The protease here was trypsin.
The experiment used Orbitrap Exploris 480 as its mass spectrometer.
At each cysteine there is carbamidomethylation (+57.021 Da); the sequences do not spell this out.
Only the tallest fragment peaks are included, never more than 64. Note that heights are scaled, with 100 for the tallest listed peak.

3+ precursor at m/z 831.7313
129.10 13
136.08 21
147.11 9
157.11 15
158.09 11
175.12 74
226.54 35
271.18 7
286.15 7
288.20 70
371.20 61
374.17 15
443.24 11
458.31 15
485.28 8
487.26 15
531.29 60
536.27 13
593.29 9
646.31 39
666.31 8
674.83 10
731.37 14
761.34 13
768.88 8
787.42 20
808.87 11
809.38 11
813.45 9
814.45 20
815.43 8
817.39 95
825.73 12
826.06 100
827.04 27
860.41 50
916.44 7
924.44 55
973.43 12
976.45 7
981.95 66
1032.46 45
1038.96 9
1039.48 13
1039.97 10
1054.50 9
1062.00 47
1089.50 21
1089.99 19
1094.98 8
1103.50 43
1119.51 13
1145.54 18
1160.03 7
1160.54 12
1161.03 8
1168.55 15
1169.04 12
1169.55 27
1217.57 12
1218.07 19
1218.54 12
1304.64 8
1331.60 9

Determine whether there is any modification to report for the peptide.
No, nothing to report.

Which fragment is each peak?
y1 175.12, y2 288.20, y4 531.29, y5 646.31, y6 761.34, y7 860.41, y9 1032.46, y10 1145.54, y18^2 1062.00, y19^2 1119.51, y20^2 1169.04, b3 371.20, b9^2 536.27, b10^2 593.29, b11^2 674.83, b12^2 731.37, b14^2 817.39, b16^2 924.44, b17^2 981.95, b18^2 1038.96, b19^2 1103.50, b20^2 1160.03, y1-H2O 157.11, y1-NH3 158.09, y2-NH3 271.18, b9-NH3 1054.50, b10-NH3 1168.55, b11-NH3^2 666.31, b14-NH3^2 808.87, b17-NH3^2 973.43, b19-NH3^2 1094.98, precursor-H2O^3 825.73, precursor-NH3^3 826.06, immonium Y 136.08, b20^2 13C 1160.54, y20^2 13C 1169.55

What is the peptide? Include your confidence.
RVDMINRGENYIGDVDDNELR
Estimated probability: 0.99

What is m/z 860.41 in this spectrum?
The ion observed at m/z 860.41 is y7. It represents the last 7 residues (VDDNELR), charge 1+.

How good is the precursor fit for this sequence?
Error +0.3 ppm vs. calculated m/z 831.7311.

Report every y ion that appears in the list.
y1, y2, y4, y5, y6, y7, y9, y10, y18, y19 and y20.

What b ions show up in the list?
b3, b9, b10, b11, b12, b14, b16, b17, b18, b19 and b20.